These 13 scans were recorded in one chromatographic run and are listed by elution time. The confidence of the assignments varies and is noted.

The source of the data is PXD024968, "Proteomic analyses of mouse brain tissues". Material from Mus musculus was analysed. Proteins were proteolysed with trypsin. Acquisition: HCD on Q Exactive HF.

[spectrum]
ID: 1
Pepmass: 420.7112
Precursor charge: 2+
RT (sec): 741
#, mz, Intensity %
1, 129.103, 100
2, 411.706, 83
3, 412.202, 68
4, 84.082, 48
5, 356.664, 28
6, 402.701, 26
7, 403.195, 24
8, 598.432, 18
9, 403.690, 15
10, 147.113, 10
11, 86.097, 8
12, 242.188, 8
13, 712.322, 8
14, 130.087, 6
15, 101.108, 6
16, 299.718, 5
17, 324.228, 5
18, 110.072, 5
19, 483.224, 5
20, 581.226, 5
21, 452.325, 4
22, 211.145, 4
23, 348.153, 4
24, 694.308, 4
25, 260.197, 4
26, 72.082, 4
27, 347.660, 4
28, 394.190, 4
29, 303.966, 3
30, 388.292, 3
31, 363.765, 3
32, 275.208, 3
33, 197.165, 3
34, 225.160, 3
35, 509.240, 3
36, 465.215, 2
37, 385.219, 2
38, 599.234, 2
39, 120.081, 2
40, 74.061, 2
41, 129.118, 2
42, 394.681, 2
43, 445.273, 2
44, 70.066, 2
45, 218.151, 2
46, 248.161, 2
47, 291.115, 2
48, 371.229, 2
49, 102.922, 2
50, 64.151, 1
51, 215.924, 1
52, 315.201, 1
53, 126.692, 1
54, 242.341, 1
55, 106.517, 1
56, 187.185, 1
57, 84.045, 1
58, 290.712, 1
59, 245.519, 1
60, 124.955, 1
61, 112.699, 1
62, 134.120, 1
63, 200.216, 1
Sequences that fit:
1. KLEGDLK with a calcium ion in place of two protons (+37.947 Da); the site is not settled, probability 45%
2. KLEGDIK plus a calcium ion in place of two protons (+37.947 Da), site not determined, probability 45%
Peak assignments (first sequence):
- y1-H2O, 129.103
- parent-H2O^2, 411.706
- parent-NH3^2, 412.202
- immonium K-NH3, 84.082
- y6^2, 356.664
- y1, 147.113
- immonium L/I, 86.097
- b2, 242.188
- y6, 712.322
- y1-NH3, 130.087
- a1, 101.108
- b5, 581.226
- y6-NH3^2, 348.153
- b6, 694.308
- y2, 260.197
- b6^2, 347.660
- b2-NH3, 225.160
- y5, 599.234
- b5^2, 291.115
- b3, 371.229
- immonium E-H2O, 84.045

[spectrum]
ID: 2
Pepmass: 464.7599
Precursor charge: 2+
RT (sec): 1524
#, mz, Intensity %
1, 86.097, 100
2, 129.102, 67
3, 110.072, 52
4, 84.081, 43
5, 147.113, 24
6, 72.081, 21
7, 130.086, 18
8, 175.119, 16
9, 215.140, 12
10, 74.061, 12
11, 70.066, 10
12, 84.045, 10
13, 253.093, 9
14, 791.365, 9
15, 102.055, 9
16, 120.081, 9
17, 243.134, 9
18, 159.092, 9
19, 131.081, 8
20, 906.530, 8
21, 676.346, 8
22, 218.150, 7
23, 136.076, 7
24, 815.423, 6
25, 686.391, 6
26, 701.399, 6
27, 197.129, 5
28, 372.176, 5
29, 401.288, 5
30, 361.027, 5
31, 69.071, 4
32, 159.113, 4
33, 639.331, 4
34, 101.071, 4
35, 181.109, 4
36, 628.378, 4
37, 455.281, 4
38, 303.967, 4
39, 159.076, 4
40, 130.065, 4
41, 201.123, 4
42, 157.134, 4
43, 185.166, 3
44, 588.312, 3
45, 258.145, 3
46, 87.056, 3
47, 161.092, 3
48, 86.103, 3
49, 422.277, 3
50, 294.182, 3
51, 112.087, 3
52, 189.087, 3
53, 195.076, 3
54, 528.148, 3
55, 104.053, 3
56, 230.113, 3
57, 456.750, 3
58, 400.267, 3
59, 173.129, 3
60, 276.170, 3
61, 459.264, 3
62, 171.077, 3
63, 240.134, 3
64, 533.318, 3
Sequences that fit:
1. IEEIFKK plus a sodium ion in place of a proton (+21.982 Da), site not determined, probability 40%
Peak assignments:
- immonium L/I, 86.097
- y1-H2O, 129.102
- immonium K-NH3, 84.081
- y1, 147.113
- y1-NH3, 130.086
- a2, 215.140
- immonium E-H2O, 84.045
- immonium E, 102.055
- immonium F, 120.081
- b2, 243.134
- y6, 815.423
- y5, 686.391
- y3, 422.277

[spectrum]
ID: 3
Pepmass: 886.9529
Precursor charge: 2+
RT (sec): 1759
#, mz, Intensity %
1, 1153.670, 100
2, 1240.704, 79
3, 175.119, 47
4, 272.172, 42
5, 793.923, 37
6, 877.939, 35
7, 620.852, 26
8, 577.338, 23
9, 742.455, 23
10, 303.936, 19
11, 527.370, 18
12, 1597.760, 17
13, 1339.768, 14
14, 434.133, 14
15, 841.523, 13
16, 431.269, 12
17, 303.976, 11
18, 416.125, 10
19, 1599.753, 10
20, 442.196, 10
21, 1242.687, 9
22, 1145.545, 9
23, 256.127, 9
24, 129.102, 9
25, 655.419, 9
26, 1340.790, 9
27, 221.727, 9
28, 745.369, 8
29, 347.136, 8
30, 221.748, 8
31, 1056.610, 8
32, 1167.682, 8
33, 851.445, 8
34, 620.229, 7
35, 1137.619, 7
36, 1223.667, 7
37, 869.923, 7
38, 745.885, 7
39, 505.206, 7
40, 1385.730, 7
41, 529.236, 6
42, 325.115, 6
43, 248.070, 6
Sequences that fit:
1. ADSC[Carbamidomethyl]VSPNTVSQPLK[Methyl]R, probability 85%
Peak assignments:
- y10, 1153.670
- y11, 1240.704
- y1, 175.119
- y14^2, 793.923
- parent-H2O^2, 877.939
- y11^2, 620.852
- y10^2, 577.338
- y6, 742.455
- y4, 527.370
- y12, 1339.768
- b4, 434.133
- y7, 841.523
- b4-H2O, 416.125
- y5, 655.419
- int. SC[Carbamidomethyl]V, 347.136
- y9, 1056.610
- y15^2, 851.445
- b6, 620.229
- y11-NH3, 1223.667
- int. SC[Carbamidomethyl], 248.070

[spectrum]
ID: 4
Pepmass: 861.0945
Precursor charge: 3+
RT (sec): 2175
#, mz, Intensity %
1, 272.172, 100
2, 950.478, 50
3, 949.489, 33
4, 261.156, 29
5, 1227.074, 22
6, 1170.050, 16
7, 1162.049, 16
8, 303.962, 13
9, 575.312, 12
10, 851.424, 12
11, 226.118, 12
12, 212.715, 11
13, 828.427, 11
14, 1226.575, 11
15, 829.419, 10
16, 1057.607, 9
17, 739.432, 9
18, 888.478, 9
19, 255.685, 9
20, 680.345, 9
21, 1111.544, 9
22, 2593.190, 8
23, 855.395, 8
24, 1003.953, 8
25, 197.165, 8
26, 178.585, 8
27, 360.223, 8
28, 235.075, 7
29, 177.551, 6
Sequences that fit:
1. RVQHELEEAEERADIAESQVNK isolated at M+1, probability 60%
Peak assignments:
- y2, 261.156
- y5, 575.312
- y8, 888.478
- y12^2, 680.345
- y3, 360.223

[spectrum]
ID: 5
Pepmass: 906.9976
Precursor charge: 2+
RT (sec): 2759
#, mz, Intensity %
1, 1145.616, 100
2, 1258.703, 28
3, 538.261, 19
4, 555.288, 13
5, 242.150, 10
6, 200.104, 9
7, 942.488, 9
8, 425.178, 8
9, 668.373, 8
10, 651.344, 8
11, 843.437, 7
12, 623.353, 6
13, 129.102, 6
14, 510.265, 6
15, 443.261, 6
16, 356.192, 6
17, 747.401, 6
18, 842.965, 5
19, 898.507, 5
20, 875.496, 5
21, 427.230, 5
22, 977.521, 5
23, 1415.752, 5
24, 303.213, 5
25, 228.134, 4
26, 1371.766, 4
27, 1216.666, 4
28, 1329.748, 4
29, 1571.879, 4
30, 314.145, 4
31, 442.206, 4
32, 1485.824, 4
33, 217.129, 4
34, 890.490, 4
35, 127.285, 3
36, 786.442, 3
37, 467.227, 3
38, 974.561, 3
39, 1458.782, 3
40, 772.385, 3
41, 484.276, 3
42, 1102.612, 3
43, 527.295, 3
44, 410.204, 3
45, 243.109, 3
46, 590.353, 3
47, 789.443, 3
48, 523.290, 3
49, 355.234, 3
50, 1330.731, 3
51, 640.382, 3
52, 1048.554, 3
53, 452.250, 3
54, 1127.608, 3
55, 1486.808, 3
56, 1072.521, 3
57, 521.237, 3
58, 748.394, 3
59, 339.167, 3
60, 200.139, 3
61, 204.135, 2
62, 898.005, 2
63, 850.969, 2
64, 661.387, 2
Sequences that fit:
1. AGLVGPELHEKLLSAEK, carrying a sodium ion in place of a proton (+21.982 Da) at an undetermined site, probability 35%
Peak assignments:
- b3, 242.150
- y11-NH3^2, 651.344
- y1-H2O, 129.102
- y15^2, 842.965
- parent-H2O^2 iso1, 898.507
- y12, 1415.752
- parent-H2O^2, 898.005

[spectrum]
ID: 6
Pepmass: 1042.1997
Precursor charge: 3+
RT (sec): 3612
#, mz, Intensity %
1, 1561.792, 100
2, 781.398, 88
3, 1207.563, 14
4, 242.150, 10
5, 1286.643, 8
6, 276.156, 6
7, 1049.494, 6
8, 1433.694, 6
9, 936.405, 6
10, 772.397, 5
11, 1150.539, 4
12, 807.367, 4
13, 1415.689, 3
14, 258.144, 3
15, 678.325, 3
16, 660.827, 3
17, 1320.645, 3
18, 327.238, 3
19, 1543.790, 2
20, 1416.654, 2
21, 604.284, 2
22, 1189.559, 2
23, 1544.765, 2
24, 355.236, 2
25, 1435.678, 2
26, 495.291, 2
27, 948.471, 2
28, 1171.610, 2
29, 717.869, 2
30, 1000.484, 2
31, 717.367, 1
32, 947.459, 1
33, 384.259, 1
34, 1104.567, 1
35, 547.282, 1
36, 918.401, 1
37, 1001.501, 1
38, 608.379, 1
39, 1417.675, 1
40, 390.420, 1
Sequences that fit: unknown

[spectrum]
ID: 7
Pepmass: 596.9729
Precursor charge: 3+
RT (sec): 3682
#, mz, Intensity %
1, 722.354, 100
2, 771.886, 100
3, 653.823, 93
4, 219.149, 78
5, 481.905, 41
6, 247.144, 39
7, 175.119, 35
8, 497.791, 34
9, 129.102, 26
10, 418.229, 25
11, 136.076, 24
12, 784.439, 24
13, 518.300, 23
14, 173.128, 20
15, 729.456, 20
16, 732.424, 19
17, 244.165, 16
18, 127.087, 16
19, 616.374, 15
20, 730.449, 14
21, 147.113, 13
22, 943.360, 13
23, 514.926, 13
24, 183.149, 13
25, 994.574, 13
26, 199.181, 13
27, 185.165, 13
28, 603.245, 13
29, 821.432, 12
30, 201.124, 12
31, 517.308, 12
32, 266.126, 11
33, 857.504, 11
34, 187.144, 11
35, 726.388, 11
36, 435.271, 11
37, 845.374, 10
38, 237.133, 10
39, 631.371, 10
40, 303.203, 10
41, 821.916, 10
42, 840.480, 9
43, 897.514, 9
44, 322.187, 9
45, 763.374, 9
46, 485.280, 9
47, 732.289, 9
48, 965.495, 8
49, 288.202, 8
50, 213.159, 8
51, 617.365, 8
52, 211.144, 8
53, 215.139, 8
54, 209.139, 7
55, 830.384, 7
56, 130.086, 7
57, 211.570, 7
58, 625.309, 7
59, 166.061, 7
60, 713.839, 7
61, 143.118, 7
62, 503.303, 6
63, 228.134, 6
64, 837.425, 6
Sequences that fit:
1. FVVHGLTTGEQYIFR plus a sodium ion in place of a proton (+21.982 Da), site not determined, probability 90%
Peak assignments:
- y12^2, 722.354
- y13^2, 771.886
- y11^2, 653.823
- a2, 219.149
- y12^3, 481.905
- b2, 247.144
- y1, 175.119
- immonium Y, 136.076
- y13^3, 514.926
- int. LT-CO, 187.144
- y5, 726.388
- y3, 435.271
- int. VH, 237.133
- y2, 322.187
- y13-NH3^2, 763.374
- int. LT, 215.139
- int. VH-CO, 209.139
- y10^2, 625.309
- y12-NH3^2, 713.839

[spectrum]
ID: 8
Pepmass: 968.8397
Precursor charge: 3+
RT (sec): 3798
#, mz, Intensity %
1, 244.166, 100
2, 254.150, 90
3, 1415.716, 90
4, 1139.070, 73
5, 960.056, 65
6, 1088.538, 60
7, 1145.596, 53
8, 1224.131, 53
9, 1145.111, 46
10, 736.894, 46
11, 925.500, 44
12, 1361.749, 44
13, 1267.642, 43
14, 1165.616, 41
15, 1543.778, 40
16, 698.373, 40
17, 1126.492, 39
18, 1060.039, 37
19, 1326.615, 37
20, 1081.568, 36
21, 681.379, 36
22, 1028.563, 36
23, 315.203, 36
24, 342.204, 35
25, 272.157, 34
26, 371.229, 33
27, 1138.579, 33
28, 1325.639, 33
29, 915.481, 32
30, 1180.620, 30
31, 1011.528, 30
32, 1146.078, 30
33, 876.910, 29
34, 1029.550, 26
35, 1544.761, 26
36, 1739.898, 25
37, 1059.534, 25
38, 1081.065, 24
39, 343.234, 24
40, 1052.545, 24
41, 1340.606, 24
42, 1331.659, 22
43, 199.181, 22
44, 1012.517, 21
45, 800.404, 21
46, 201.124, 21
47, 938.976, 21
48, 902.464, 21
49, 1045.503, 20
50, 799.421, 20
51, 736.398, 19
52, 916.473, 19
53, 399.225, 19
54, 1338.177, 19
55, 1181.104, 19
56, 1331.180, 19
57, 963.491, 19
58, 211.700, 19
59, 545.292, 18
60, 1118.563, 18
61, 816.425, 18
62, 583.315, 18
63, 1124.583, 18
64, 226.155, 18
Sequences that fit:
1. VTAVSSAGAGPPAVLDQPVHIQEITEAPK + a sodium ion in place of a proton (+21.982 Da) (site open), probability 90%
Peak assignments:
- y2, 244.166
- b3-H2O, 254.150
- b16, 1415.716
- y24^2, 1224.131
- y22^2, 1145.111
- y13-NH3^2, 736.894
- y12, 1361.749
- y25^2, 1267.642
- b14, 1165.616
- b17, 1543.778
- y20^2 iso1, 1081.568
- y12^2, 681.379
- y9, 1028.563
- y3, 315.203
- b3, 272.157
- b4, 371.229
- y8, 915.481
- b24^2, 1180.620
- y9-NH3, 1011.528
- b19, 1739.898
- y20^2, 1081.065
- a4, 343.234
- y19^2, 1052.545
- b2, 201.124
- b20^2, 938.976
- y13-H2O^2, 736.398
- b27^2, 1331.180
- b6, 545.292
- y10^2, 583.315
- y2-H2O, 226.155

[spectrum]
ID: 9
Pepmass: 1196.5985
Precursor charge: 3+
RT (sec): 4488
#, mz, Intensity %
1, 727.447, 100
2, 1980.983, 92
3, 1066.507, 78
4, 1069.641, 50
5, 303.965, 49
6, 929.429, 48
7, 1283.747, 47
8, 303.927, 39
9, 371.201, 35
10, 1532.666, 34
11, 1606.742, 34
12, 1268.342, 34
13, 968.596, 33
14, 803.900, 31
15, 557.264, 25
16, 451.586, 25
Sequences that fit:
1. RVDGESVWHPVSSGIPDC[Carbamidomethyl]YYNVTQLPVGVTVR isolated at M+1, probability 60%
Peak assignments:
- y7, 727.447
- y17, 1980.983
- b9, 1066.507
- y10, 1069.641
- b3, 371.201
- y9, 968.596
- b15^2, 803.900
- b5, 557.264

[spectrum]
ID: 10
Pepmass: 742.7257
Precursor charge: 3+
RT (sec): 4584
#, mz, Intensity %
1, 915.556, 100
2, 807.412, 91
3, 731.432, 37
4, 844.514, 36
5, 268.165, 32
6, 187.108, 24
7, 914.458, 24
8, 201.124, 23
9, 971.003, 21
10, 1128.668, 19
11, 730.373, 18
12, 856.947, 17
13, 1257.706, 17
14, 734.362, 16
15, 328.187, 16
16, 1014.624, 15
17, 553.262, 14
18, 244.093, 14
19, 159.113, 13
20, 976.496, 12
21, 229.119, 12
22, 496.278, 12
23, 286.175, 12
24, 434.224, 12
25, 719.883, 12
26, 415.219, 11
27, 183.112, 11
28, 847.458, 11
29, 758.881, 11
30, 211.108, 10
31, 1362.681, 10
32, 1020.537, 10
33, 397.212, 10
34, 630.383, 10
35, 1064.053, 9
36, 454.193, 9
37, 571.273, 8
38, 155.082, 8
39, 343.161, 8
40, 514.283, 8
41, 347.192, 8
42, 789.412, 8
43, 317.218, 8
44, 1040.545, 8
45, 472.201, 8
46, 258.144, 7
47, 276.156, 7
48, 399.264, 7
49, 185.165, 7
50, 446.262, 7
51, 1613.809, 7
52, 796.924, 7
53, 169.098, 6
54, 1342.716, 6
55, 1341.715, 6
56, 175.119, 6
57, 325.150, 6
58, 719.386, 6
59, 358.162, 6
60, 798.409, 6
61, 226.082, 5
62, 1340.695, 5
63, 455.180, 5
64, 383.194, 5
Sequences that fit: none found

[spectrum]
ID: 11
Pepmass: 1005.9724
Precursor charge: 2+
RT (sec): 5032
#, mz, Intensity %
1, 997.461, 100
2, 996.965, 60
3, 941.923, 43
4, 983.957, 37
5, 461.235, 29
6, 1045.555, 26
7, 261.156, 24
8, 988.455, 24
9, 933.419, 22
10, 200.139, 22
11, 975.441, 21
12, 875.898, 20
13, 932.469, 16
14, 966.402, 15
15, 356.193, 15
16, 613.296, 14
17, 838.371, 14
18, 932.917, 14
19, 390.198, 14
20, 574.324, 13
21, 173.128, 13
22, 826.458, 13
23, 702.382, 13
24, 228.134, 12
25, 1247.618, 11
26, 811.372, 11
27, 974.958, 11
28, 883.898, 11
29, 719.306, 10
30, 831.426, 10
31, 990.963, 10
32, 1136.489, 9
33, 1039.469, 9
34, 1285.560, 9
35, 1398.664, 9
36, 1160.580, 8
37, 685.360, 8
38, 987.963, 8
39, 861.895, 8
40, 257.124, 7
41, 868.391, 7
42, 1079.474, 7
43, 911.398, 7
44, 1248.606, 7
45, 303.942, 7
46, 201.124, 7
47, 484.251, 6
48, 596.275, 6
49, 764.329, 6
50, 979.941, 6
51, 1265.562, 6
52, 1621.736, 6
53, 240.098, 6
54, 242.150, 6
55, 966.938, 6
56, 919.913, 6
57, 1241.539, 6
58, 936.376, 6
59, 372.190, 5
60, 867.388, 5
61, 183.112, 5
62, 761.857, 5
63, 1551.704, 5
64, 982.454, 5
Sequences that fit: none found

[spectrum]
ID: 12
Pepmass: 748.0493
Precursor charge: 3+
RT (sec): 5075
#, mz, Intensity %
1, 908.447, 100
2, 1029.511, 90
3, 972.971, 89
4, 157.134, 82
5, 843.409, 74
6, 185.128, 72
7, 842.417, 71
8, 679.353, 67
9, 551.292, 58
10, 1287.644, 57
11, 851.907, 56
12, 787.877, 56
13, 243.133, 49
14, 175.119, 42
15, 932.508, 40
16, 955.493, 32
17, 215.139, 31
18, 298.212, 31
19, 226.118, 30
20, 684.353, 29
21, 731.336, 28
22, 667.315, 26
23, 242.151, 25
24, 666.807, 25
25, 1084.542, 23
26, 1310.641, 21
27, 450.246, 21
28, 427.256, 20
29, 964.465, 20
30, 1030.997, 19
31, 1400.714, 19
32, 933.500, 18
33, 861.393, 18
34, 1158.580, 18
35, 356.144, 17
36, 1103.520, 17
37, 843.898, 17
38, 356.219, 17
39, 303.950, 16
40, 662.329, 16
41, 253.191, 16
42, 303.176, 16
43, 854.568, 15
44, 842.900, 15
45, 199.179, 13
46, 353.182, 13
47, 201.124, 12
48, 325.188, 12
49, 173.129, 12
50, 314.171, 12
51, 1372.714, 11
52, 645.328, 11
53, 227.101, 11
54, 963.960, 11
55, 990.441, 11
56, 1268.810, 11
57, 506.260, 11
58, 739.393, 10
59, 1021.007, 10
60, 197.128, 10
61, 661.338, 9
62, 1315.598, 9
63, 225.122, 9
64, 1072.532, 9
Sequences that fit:
1. ALLELQLEPEELYQTFQR with a sodium ion in place of a proton (+21.982 Da); the site is not settled, probability 45%
2. ALLELQLEPEEIYQTFQR with a sodium ion in place of a proton (+21.982 Da) (unlocalised), probability 45%
Peak assignments (first sequence):
- y14^2, 908.447
- y16^2, 1029.511
- y15^2, 972.971
- a2, 157.134
- b2, 185.128
- y6, 842.417
- y5, 679.353
- y4, 551.292
- b11, 1287.644
- y13^2, 851.907
- y12^2, 787.877
- int. LE, 243.133
- y1, 175.119
- b8, 932.508
- y7, 955.493
- int. LE-CO, 215.139
- b3, 298.212
- y11^2, 731.336
- int. LQ, 242.151
- y8, 1084.542
- y10, 1310.641
- y3, 450.246
- b4, 427.256
- y15-NH3^2, 964.465
- int. PEE, 356.144
- int. LLE, 356.219
- y5-NH3, 662.329
- y2, 303.176
- y13-H2O^2, 842.900
- int. PE, 227.101
- y15-H2O^2, 963.960
- int. LQLE[Cation:Na], 506.260
- y16-NH3^2, 1021.007
- y5-H2O, 661.338
- int. LE-H2O, 225.122

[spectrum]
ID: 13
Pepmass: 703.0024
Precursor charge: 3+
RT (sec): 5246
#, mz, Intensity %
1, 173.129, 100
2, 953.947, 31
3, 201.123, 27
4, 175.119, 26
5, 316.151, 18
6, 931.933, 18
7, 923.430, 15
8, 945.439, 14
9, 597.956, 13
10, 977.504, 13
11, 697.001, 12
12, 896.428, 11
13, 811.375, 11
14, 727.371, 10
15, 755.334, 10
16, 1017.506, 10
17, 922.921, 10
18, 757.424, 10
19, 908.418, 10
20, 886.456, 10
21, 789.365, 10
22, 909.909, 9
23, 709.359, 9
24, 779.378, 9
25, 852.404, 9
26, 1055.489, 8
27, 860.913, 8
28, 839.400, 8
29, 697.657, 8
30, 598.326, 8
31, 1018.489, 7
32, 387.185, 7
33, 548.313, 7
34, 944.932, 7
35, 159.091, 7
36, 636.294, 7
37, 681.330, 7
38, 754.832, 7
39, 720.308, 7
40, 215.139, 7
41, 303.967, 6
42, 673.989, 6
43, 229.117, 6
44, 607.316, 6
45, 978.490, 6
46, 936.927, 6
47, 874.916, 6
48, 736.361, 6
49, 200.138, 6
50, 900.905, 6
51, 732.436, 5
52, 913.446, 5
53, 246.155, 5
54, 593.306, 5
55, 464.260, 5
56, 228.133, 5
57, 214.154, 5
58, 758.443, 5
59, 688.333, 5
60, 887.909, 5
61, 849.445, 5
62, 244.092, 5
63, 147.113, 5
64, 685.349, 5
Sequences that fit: no peptide assigned